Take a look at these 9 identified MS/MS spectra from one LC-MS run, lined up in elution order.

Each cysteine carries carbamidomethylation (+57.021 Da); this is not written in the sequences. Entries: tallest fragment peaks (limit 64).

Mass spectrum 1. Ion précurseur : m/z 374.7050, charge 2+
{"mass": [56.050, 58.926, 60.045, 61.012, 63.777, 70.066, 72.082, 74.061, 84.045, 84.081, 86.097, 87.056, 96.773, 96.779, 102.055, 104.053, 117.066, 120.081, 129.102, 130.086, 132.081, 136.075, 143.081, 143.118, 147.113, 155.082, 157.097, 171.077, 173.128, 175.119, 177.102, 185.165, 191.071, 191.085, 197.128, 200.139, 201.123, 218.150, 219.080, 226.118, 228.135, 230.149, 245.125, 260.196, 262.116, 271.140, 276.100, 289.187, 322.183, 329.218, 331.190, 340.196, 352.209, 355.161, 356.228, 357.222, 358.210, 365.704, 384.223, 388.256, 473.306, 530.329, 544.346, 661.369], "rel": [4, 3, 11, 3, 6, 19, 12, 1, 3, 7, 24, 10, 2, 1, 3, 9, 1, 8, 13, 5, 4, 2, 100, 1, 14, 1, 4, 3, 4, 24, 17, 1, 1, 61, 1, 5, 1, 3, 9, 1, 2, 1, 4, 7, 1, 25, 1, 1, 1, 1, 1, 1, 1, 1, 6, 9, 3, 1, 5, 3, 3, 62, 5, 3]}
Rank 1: SMGVNLK (very likely, 95%)
Fragment ions: 147.113 y1+ +K, 260.196 y2+ +L, 473.306 y4+ +VN, 530.329 y5+ +G, 661.369 y6+ +M, 331.190 y6++, 219.080 b2+ +SM, 276.100 b3+ +G, 129.102 y1-H2O+, 130.086 y1-NH3+, 356.228 y3-H2O+, 60.045 a1+, 191.085 a2+, 157.097 internal GV, 200.139 internal NL-CO, 228.135 internal NL, 271.140 internal GVN, 384.223 internal GVNL, 72.082 immonium V, 84.081 immonium K-NH3, 86.097 immonium L/I, 87.056 immonium N, 104.053 immonium M

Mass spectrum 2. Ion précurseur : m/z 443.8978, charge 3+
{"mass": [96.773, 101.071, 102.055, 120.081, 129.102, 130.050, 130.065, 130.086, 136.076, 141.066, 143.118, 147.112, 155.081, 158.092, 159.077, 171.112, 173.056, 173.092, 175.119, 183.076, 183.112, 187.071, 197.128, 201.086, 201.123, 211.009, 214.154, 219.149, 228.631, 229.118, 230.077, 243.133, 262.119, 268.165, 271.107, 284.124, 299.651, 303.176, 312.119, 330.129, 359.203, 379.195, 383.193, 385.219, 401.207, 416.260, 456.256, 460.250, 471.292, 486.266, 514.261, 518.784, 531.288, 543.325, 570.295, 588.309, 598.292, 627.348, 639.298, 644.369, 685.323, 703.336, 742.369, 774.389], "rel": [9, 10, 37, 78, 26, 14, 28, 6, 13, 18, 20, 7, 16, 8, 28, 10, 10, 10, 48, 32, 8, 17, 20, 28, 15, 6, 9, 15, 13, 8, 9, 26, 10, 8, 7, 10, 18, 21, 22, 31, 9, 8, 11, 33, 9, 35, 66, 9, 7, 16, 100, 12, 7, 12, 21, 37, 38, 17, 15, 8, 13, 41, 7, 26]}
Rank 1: RLDEIDGDLQR (near certain, 99%)
Fragment ions: 175.119 y1+ +R, 303.176 y2+ +Q, 416.260 y3+ +L, 531.288 y4+ +D, 588.309 y5+ +G, 703.336 y6+ +D, 385.219 b3+ +RLD, 514.261 b4+ +E, 627.348 b5+ +I, 742.369 b6+ +D, 158.092 y1-NH3+, 570.295 y5-H2O+, 685.323 y6-H2O+, 486.266 a4+, 101.071 immonium Q, 102.055 immonium E

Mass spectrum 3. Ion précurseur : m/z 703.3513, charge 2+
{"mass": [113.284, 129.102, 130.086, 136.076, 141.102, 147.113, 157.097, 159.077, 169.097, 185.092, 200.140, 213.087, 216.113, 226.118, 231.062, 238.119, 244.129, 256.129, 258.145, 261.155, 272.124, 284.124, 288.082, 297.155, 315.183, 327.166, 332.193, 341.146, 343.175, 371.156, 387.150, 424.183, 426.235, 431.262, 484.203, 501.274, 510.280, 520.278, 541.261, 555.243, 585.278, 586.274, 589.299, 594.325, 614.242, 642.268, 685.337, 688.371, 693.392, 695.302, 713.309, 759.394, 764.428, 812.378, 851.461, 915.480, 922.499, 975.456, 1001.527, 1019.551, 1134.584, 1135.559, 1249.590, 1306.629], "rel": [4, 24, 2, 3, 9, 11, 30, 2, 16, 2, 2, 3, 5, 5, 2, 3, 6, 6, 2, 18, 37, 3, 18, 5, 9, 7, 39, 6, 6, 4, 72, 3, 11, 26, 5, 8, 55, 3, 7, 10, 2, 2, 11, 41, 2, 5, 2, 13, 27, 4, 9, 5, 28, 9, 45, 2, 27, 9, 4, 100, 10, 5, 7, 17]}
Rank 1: VGDDPASAVYVANK (near certain, 99%)
Fragment ions: 147.113 y1+ +K, 261.155 y2+ +N, 332.193 y3+ +A, 431.262 y4+ +V, 594.325 y5+ +Y, 693.392 y6+ +V, 764.428 y7+ +A, 851.461 y8+ +S, 426.235 y8++, 922.499 y9+ +A, 1019.551 y10+ +P, 510.280 y10++, 1134.584 y11+ +D, 1306.629 y13+ +GD, 157.097 b2+ +VG, 272.124 b3+ +D, 387.150 b4+ +D, 484.203 b5+ +P, 555.243 b6+ +A, 642.268 b7+ +S, 713.309 b8+ +A, 812.378 b9+ +V, 130.086 y1-NH3+, 501.274 y10-H2O++, 695.302 b8-H2O+, 129.102 a2+, 244.129 a3+, 141.102 internal PA-CO, 159.077 internal AS, 169.097 internal PA, 185.092 internal DP-CO, 213.087 internal DP, 231.062 internal DD, 238.119 internal PAS-H2O, 256.129 internal PAS, 258.145 internal SAV, 284.124 internal DPA, 288.082 internal GDD, 327.166 internal PASA, 371.156 internal DPAS, 589.299 internal PASAVY, 136.076 immonium Y

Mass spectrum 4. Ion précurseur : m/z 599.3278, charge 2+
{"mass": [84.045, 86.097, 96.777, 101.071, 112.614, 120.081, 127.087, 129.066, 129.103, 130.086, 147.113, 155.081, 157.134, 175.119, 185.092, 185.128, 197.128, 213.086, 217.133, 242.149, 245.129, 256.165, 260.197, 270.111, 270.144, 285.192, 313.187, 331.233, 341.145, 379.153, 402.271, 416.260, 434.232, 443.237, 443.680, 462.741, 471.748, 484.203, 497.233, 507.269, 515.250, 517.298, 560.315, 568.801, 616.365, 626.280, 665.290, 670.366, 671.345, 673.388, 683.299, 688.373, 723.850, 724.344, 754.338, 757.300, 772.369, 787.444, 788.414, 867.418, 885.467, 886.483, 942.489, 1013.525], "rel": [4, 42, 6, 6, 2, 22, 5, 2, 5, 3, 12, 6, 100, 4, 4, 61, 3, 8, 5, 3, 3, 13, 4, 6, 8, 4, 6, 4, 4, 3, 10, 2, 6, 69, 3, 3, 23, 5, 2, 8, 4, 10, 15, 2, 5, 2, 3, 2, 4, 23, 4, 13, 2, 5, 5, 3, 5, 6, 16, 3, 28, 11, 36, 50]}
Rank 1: AIAGPDGVDAAIK (near certain, 99%)
Fragment ions: 147.113 y1+ +K, 260.197 y2+ +I, 331.233 y3+ +A, 402.271 y4+ +A, 517.298 y5+ +D, 616.365 y6+ +V, 673.388 y7+ +G, 788.414 y8+ +D, 885.467 y9+ +P, 443.237 y9++, 942.489 y10+ +G, 471.748 y10++, 1013.525 y11+ +A, 507.269 y11++, 185.128 b2+ +AI, 256.165 b3+ +A, 313.187 b4+ +G, 867.418 b10+, 129.103 y1-H2O+, 130.086 y1-NH3+, 434.232 y9-H2O++, 462.741 y10-H2O++, 157.134 a2+, 285.192 a4+, 101.071 internal AG-CO, 127.087 internal GP-CO, 129.066 internal AG, 155.081 internal GP, 185.092 internal PD-CO, 213.086 internal PD, 242.149 internal IAG, 341.145 internal AGPD, 484.203 internal PDGVD, 86.097 immonium L/I

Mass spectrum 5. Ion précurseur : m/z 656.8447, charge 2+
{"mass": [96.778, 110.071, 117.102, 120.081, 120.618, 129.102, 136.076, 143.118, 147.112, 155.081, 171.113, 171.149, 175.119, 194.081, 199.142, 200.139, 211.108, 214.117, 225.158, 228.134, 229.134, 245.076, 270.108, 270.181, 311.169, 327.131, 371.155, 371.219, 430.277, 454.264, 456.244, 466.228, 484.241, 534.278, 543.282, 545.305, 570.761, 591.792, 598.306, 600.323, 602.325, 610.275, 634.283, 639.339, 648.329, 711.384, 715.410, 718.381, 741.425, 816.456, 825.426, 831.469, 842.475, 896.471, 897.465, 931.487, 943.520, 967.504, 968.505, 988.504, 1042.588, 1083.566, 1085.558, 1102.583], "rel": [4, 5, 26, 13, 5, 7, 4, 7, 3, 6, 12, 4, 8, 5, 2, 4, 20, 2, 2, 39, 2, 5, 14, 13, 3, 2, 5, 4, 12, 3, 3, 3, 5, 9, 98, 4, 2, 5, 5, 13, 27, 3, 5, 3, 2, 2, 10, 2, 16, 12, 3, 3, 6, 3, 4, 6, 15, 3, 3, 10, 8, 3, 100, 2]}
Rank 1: VQPGDTLGDIAAR (near certain, 99%)
Fragment ions: 175.119 y1+ +R, 430.277 y4+ +IAA, 545.305 y5+ +D, 602.325 y6+ +G, 715.410 y7+ +L, 816.456 y8+ +T, 931.487 y9+ +D, 988.504 y10+ +G, 1085.558 y11+ +P, 543.282 y11++, 228.134 b2+ +VQ, 534.278 y11-H2O++, 598.306 y12-H2O++, 211.108 b2-NH3+, 200.139 a2+, 648.329 p-NH3++, 143.118 internal LG-CO, 155.081 internal PG, 171.113 internal LG, 270.108 internal PGD, 371.155 internal PGDT, 484.241 internal PGDTL

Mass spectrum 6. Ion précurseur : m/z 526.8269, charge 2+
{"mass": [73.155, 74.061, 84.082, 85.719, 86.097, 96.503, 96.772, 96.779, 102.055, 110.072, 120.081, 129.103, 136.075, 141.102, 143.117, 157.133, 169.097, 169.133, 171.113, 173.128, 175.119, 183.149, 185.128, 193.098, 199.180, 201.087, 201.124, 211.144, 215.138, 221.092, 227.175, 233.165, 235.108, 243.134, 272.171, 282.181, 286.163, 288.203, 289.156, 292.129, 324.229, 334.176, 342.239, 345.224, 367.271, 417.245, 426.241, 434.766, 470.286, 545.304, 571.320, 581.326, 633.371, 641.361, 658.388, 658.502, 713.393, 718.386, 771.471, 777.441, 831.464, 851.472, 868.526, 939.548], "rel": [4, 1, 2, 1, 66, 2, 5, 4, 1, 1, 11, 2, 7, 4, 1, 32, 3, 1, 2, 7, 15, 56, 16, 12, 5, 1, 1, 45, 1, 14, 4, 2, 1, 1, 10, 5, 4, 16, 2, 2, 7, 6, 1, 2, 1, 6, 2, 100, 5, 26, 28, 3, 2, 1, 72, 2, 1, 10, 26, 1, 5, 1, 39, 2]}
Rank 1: LAPLLQELR (near certain, 99%)
Fragment ions: 175.119 y1+ +R, 288.203 y2+ +L, 417.245 y3+ +E, 545.304 y4+ +Q, 658.388 y5+ +L, 771.471 y6+ +L, 868.526 y7+ +P, 434.766 y7++, 470.286 y8++ +A, 185.128 b2+ +LA, 282.181 b3+ +P, 641.361 y5-NH3+, 157.133 a2+, 141.102 internal AP-CO, 169.097 internal AP, 183.149 internal PL-CO, 199.180 internal LL-CO, 211.144 internal PL, 215.138 internal EL-CO, 227.175 internal LL, 243.134 internal EL, 324.229 internal PLL, 581.326 internal PLLQE, 86.097 immonium L/I, 102.055 immonium E

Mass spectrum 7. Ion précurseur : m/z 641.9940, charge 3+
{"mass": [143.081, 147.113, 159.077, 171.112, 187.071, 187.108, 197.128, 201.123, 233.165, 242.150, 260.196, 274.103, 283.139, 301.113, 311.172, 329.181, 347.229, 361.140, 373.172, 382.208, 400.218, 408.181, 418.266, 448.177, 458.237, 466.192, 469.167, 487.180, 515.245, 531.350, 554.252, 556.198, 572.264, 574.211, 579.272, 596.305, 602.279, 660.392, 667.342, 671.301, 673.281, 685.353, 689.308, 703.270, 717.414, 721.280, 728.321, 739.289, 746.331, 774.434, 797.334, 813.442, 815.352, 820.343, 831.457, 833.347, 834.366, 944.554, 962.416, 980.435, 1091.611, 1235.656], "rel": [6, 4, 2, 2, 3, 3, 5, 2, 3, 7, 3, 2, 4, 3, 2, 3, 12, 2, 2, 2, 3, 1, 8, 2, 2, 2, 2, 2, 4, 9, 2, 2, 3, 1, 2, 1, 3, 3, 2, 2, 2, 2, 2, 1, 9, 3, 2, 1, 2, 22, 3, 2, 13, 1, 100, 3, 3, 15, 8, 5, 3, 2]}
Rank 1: AAVSADSSGSFIGGGELASLK (near certain, 99%)
Fragment ions: 147.113 y1+ +K, 260.196 y2+ +L, 347.229 y3+ +S, 418.266 y4+ +A, 531.350 y5+ +L, 660.392 y6+ +E, 717.414 y7+ +G, 774.434 y8+ +G, 831.457 y9+ +G, 1091.611 y11+ +FI, 1235.656 y13+ +GS, 143.081 b2+ +AA, 242.150 b3+ +V, 329.181 b4+ +S, 400.218 b5+ +A, 515.245 b6+ +D, 602.279 b7+ +S, 689.308 b8+ +S, 746.331 b9+ +G, 980.435 b11+ +SF, 201.123 y4-NH3++, 813.442 y9-H2O+, 311.172 b4-H2O+, 382.208 b5-H2O+, 671.301 b8-H2O+, 728.321 b9-H2O+, 815.352 b10-H2O+, 962.416 b11-H2O+, 159.077 internal SA, 171.112 internal AV, 187.071 internal AD, 187.108 internal VS, 274.103 internal SAD, 301.113 internal GGGE, 373.172 internal VSAD

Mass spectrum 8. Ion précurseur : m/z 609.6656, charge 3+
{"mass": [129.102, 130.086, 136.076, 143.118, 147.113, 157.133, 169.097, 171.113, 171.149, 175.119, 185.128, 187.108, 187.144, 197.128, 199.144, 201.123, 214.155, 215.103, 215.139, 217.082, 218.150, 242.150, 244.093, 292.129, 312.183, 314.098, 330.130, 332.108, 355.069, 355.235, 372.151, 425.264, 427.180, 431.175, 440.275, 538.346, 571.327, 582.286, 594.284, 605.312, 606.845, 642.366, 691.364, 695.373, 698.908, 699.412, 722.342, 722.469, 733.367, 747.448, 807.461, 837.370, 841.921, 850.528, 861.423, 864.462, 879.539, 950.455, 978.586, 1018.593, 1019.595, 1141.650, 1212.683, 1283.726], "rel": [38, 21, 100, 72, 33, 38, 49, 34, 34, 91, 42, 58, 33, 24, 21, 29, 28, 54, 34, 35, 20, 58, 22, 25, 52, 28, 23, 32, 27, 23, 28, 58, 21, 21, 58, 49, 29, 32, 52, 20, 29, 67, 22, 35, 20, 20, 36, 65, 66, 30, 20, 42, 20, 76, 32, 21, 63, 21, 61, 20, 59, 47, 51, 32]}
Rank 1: VDDTLAAYQQLALLHR (near certain, 99%)
Fragment ions: 175.119 y1+ +R, 425.264 y3+ +LH, 538.346 y4+ +L, 722.469 y6+ +LA, 850.528 y7+ +Q, 978.586 y8+ +Q, 1141.650 y9+ +Y, 571.327 y9++, 1212.683 y10+ +A, 606.845 y10++, 1283.726 y11+ +A, 642.366 y11++, 698.908 y12++ +L, 864.462 y15++ +DDT, 215.103 b2+ +VD, 330.130 b3+ +D, 431.175 b4+ +T, 187.108 a2+, 157.133 internal LA-CO, 185.128 internal LA, 187.144 internal TL-CO, 197.128 internal TL-H2O, 214.155 internal QL-CO, 215.139 internal TL, 217.082 internal DT, 242.150 internal QL, 292.129 internal YQ, 314.098 internal DDT-H2O, 332.108 internal DDT, 136.076 immonium Y, 699.412 y12++ M+1

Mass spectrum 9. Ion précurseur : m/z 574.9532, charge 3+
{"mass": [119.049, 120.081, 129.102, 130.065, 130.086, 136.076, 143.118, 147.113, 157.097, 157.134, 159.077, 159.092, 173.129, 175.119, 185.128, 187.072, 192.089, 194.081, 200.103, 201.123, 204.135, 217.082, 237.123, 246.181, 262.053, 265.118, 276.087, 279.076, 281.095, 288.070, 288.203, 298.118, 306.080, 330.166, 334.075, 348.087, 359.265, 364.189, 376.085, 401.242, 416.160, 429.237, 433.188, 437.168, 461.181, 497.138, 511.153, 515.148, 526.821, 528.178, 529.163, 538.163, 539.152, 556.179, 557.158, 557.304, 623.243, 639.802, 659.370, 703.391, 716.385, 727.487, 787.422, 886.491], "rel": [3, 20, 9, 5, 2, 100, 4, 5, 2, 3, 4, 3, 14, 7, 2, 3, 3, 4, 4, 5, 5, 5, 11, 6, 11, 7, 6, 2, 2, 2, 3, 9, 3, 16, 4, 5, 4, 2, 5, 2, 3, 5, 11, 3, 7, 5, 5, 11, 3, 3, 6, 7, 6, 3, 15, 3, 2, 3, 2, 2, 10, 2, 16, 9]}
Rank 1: TGYDWVDKELAAQGVA (very likely, 90%)
Fragment ions: 886.491 y9+, 159.077 b2+ +TG, 437.168 b4+ +YD, 623.243 b5+ +W, 639.802 b11++, 136.076 immonium Y, 159.092 immonium W

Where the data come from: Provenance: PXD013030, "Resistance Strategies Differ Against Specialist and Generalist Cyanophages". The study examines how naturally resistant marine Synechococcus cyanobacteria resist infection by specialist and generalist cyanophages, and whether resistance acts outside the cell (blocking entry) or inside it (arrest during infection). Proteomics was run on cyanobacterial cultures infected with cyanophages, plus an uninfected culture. For digestion, trypsin was used. Instrument = Q Exactive; fragmentation = HCD.